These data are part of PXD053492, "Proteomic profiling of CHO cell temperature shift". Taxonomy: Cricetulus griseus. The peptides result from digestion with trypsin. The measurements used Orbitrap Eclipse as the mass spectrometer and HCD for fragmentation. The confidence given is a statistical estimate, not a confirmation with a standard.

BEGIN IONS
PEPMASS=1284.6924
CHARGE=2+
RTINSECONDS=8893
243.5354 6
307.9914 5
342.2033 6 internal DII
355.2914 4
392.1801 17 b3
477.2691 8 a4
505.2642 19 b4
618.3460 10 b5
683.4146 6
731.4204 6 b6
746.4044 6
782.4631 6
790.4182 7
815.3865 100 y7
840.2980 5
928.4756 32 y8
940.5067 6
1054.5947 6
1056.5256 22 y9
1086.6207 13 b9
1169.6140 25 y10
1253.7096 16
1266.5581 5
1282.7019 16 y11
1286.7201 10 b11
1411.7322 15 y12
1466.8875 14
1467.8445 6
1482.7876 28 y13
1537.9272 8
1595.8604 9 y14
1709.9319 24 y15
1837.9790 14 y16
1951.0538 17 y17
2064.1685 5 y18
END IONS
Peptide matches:
- LYDIILQNLAELLQLPGLEEDR (near certain)
Mass error: -5.6 ppm
Explained intensity: 79%
Cleavages seen: 13 of 21
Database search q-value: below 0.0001
Observed mass: 2567.370 Da
Stretches of unproven order: L1-D3, P16-R22